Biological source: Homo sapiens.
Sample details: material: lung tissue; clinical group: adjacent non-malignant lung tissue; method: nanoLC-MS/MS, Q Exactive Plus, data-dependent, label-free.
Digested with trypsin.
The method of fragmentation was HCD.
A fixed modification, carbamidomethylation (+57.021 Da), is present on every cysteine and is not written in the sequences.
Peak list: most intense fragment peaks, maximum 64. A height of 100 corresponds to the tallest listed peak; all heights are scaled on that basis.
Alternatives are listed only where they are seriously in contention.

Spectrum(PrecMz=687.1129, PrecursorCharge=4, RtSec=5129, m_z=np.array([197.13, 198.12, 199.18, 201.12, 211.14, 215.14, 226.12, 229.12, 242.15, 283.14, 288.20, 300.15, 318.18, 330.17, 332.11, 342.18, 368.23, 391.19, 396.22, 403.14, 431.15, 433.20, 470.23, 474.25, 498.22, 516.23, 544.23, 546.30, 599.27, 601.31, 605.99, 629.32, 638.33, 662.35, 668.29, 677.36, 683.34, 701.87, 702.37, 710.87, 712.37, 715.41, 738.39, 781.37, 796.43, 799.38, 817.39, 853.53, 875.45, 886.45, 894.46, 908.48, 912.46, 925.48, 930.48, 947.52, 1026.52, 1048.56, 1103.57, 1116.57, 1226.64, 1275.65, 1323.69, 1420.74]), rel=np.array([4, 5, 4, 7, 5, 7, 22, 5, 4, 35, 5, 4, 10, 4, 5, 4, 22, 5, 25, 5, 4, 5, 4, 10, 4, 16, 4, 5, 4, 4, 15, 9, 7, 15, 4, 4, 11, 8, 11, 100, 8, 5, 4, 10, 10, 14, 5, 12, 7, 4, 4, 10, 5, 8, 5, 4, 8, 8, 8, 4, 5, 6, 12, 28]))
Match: IADTN[Deamidated]ITSIPQGLPPSLTELHLDGNK 99%
Elemental formula: C120H197N31O42
Theoretical neutral mass: 2744.4232 Da
Matched intensity: 74%
Bond coverage: 14 of 25
Protein: Decorin (DCN, P07585)
Peak labels:
- 197.13: internal-IT-H2O
- 198.12: internal-PQ-CO
- 201.12: internal-SI
- 211.14: internal-IP
- 215.14: internal-IT
- 226.12: internal-PQ
- 229.12: internal-N[Deamidated]I
- 283.14: internal-PQG
- 300.15: b3
- 318.18: y3
- 330.17: internal-TN[Deamidated]I
- 332.11: internal-DTN[Deamidated]
- 342.18: y6 2+
- 396.22: internal-IPQG
- 403.14: internal-ADTN[Deamidated]
- 433.20: y4
- 474.25: y13 3+
- 498.22: b5-H2O
- 516.23: b5
- 601.31: a6
- 605.99: y17 3+
- 629.32: b6
- 662.35: y12 2+
- 683.34: y6
- 701.87: y13-H2O 2+
- 702.37: y13-NH3 2+
- 710.87: y13 2+
- 796.43: y7
- 799.38: b8-H2O
- 817.39: b8
- 908.48: y17 2+
- 912.46: b9-H2O
- 925.48: y8
- 930.48: b9
- 1026.52: y9
- 1226.64: y11
- 1323.69: y12
- 1420.74: y13